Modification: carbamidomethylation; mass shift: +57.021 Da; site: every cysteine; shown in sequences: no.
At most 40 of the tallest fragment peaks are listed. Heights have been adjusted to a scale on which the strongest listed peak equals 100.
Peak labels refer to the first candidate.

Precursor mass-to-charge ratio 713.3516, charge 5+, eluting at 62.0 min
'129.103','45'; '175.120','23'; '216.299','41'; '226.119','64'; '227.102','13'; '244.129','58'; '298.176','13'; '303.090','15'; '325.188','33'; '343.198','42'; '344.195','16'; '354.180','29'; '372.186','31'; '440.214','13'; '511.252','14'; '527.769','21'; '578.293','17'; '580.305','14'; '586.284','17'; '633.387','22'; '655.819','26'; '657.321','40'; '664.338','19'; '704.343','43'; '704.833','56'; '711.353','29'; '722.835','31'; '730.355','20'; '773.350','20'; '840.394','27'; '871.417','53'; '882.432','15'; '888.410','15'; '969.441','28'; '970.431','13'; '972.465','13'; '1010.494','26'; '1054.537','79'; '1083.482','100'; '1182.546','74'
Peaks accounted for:
m/z 888.410: y(8)
m/z 722.835: y(14)²⁺
m/z 773.350: y(15)²⁺ +T
m/z 871.417: y(17)²⁺ +PV
m/z 972.465: y(19)²⁺ +TT
m/z 586.284: b(5)
m/z 657.321: b(6) +A
m/z 882.432: b(8) +PQ
m/z 1010.494: b(9) +Q
m/z 129.103: y(1)-H2O
m/z 372.186: y(3)-H2O
m/z 440.214: b(4)-NH3
m/z 226.119: int PAG
m/z 298.176: int TPV
m/z 343.198: int AAVT
m/z 354.180: int PQQ
m/z 511.252: int PEAAAA
Assignment: KAQEEAPQQPEAAAAVTTPVTPAGHGHPEANSNEK (90%)
PTMs: none
Calculated mass: 3561.7084 Da
Share of listed intensity explained: 38%
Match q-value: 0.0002
Protein's organism: Homo sapiens
Precursor neutral mass: 3561.722 Da
Residues the ladder does not order: K1-E5, P7-Q8, P10-V16, P19-V20, P22-H27, P28-K35

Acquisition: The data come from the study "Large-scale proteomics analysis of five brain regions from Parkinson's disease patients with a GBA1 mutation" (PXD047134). The sample is from Homo sapiens. Conditions of this sample: material: brain tissue; clinical group: idiopathic Parkinson's disease. The protein sample was treated with trypsin for digestion. Spectra from Q Exactive HF, fragmentation method HCD.